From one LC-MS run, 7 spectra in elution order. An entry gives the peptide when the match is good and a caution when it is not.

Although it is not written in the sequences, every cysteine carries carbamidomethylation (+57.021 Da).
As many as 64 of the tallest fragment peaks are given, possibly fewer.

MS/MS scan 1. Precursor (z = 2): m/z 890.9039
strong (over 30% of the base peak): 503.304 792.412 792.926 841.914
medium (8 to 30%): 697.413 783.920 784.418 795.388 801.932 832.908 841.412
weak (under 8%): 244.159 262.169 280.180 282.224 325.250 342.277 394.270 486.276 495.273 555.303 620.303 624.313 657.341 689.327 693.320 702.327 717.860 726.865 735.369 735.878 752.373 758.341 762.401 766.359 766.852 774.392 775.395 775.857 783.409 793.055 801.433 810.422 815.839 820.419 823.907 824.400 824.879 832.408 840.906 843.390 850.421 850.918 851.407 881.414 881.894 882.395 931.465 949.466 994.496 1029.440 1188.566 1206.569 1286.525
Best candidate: R(+6)R(+6)S(ph)QS(ph)IEQESQEK(+4)
Probability: 99%
Other contenders: nothing close
Annotated peaks: 841.914 (precursor-H3PO4^2); 766.852 (b12-H3PO4^2); 325.250 (b2); 881.414 (y7); 495.273 (y4); 882.395 (precursor-NH3^2); 881.894 (precursor-H2O^2); 752.373 (y6); 702.327 (b11-H3PO4^2); 931.465 (b7-H3PO4); 1029.440 (b7); 1188.566 (b9-H3PO4); 262.169 (y2-H2O); 815.839 (b12^2); 620.303 (b4); 280.180 (y2); 624.313 (y5); 689.327 (b5-H3PO4); 1286.525 (b9); 394.270 (b3-H3PO4); 994.496 (y8)

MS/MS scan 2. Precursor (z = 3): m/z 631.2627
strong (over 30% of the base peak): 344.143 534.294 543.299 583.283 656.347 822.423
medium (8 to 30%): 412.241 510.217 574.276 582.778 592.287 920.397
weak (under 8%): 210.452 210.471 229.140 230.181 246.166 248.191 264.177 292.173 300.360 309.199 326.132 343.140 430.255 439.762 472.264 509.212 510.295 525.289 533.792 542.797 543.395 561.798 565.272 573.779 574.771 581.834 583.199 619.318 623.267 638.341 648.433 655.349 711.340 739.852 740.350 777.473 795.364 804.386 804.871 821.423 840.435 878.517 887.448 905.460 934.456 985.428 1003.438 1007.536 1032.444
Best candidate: GEEGS(ph)DDDETENGPK(+4)PK(+4)
Probability: 90%
Other contenders: nothing close
Annotated peaks: 248.191 (y2); 740.350 (y14-H3PO4^2 iso1); 739.852 (y14-H3PO4^2); 878.517 (y8); 711.340 (y13-H3PO4^2); 230.181 (y2-H2O); 648.433 (y6); 561.798 (y10^2); 777.473 (y7); 619.318 (y11^2); 439.762 (y8^2)

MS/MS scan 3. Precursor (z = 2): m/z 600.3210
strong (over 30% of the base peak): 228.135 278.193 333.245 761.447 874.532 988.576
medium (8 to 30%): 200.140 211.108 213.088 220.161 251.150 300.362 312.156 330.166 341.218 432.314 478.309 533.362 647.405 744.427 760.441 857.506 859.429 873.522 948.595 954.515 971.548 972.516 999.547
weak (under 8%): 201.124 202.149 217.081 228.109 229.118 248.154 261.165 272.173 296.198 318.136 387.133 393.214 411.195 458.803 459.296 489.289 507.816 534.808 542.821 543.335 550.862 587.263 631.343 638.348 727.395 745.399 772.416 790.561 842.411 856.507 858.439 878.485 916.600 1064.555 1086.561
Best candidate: LNLNNTVLS(ph)K(+4)
Probability: 98%
Other contenders: nothing close
Annotated peaks: 228.135 (b2); 874.532 (y8-H3PO4); 761.447 (y7-H3PO4); 333.245 (y3-H3PO4); 988.576 (y9-H3PO4); 211.108 (b2-NH3); 200.140 (a2); 647.405 (y6-H3PO4); 220.161 (y2-H3PO4); 533.362 (y5-H3PO4); 859.429 (y7); 972.516 (y8); 341.218 (b3); 432.314 (y4-H3PO4); 954.515 (y8-H2O); 201.124 (int(TV)); 318.136 (y2); 842.411 (y7-NH3); 1086.561 (y9); 631.343 (y5)

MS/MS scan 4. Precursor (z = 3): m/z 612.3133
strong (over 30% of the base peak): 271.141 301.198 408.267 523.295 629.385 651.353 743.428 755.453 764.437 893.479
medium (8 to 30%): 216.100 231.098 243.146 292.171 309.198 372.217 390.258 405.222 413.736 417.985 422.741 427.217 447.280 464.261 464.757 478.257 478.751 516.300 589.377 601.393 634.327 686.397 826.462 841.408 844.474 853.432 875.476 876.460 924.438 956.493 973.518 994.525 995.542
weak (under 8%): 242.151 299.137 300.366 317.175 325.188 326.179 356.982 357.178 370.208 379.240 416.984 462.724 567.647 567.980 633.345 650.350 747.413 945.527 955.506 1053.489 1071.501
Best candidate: R(+6)NLGS(ph)INTELQDVQR(+6)
Probability: 99%
Other contenders: nothing close
Annotated peaks: 651.353 (y5); 764.437 (y6); 523.295 (y4); 629.385 (b6-H3PO4); 743.428 (b7-H3PO4); 408.267 (y3); 893.479 (y7); 973.518 (b9-H3PO4); 634.327 (y5-NH3); 994.525 (y8); 516.300 (b5-H3PO4); 309.198 (y2); 372.217 (b7-H3PO4^2); 231.098 (int(TE)); 924.438 (b8-H2O); 875.476 (y7-H2O); 422.741 (b8-H3PO4^2); 841.408 (b7); 447.280 (b4); 844.474 (b8-H3PO4); 216.100 (int(NT)); 876.460 (y7-NH3); 390.258 (b3); 292.171 (y2-NH3); 462.724 (b8-H2O^2); 1053.489 (b9-H2O); 1071.501 (b9); 326.179 (y5^2); 317.175 (y5-H2O^2); 633.345 (y5-H2O); 357.178 (int(LQD)); 242.151 (int(LQ)); 747.413 (y6-NH3)

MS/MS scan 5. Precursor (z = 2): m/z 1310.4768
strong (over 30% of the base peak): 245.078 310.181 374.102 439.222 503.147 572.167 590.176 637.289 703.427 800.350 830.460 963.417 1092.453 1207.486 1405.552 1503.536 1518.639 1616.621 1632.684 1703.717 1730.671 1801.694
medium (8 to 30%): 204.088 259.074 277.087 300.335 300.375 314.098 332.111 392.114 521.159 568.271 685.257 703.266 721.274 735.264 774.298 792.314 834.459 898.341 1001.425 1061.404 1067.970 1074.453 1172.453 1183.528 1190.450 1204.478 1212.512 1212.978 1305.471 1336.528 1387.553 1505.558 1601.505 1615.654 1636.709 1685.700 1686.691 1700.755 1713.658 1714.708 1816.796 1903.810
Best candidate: EM(ox)DESLANLS(ph)EDEYYS(ph)EEER(+6)
Probability: 99%
Other contenders: nothing close
Annotated peaks: 800.350 (y6-H3PO4); 963.417 (y7-H3PO4); 374.102 (b3-H2O); 1503.536 (y11-H3PO4); 1801.694 (y14-H3PO4); 637.289 (y5-H3PO4); 1207.486 (y9-H3PO4); 1616.621 (y12-H3PO4); 1092.453 (y8-H3PO4); 1730.671 (y13-H3PO4); 503.147 (b4-H2O); 590.176 (b5-H2O); 439.222 (y3); 245.078 (int(DE)); 310.181 (y2); 735.264 (y5); 259.074 (b2-H2O); 774.298 (b7-H2O); 392.114 (b3); 314.098 (int(DES-H2O)); 568.271 (y4); 332.111 (int(DES)); 1336.528 (y10-H3PO4); 1001.425 (b9-H2O); 703.266 (b6-H2O); 521.159 (b4); 1305.471 (y9); 1172.453 (y18^2); 277.087 (b2); 721.274 (b6); 1601.505 (y11); 1061.404 (y7); 898.341 (y6); 1190.450 (y8); 792.314 (b7)

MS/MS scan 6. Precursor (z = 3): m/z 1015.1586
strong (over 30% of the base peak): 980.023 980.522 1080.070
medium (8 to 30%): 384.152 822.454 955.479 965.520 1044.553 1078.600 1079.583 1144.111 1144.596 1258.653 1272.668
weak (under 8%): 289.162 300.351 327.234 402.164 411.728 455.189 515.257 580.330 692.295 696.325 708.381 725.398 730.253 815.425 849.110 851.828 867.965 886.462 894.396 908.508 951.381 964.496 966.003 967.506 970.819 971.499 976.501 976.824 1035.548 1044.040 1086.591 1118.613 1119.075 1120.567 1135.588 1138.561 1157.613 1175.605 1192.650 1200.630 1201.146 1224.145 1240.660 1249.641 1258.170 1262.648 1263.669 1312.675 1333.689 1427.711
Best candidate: TGSSS(ph)PPGGPPK(+4)PGSQLDSM(ox)LGSLQSDLNK(+4)
Probability: 55%
Other contenders: TGSS(ph)SPPGGPPK(+4)PGSQLDSM(ox)LGSLQSDLNK(+4) 15%; TGS(ph)SSPPGGPPK(+4)PGSQLDSM(ox)LGSLQSDLNK(+4) 10%; T(ph)GSSSPPGGPPK(+4)PGSQLDSM(ox)LGSLQSDLNK(+4) 5%
The peaks do not settle the modification site.
Annotated peaks for the first candidate: 965.520 (y9); 1272.668 (y25^2); 1078.600 (y10); 955.479 (y18^2); 1224.145 (y24^2); 1312.675 (y12); 1427.711 (y13); 580.330 (y5); 908.508 (y8); 1263.669 (y25-H2O^2); 402.164 (b5-H3PO4); 1175.605 (y23^2); 708.381 (y6)

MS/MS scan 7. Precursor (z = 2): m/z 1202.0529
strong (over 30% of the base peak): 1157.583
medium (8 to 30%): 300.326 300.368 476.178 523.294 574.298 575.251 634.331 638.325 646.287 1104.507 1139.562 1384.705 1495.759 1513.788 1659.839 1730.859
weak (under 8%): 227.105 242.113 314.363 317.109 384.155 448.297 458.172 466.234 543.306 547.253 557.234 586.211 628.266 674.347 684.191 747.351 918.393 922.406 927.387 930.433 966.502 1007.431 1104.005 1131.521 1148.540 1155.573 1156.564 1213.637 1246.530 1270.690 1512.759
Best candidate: DSGS(ph)FVAFQNIPGSELMSSFAK(+4)
Probability: 65%
Other contenders: DS(ph)GSFVAFQNIPGSELMSSFAK(+4) 25%
The peaks do not settle the modification site.
Annotated peaks for the first candidate: 1157.583 (y11); 1730.859 (y16); 575.251 (b6-H3PO4); 1384.705 (y13); 1659.839 (y15); 646.287 (b7-H3PO4); 476.178 (b5-H3PO4); 1139.562 (y11-H2O); 1495.759 (y14-NH3); 543.306 (y5); 1246.530 (b11); 1512.759 (y14); 674.347 (y6); 1148.540 (b11-H3PO4); 242.113 (int(PGS))

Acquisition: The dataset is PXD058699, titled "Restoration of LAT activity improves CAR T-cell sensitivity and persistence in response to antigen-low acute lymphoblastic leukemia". The sample comes from Homo sapiens. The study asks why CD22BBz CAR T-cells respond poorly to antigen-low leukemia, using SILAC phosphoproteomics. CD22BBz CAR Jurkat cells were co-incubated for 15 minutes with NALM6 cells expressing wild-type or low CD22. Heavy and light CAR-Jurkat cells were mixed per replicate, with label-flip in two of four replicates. Conditions of this sample: strain: Jurkat (CD22BBz CAR clone) co-incubated with NALM6; material: cells; time: 15 min co-incubation; extract: phosphopeptides (TiO2 and Fe-NTA enrichment); fraction: high pH fraction 11. The enzyme used for digestion was trypsin. The fragmentation method was HCD, and the measurements were made on Q Exactive HF-X.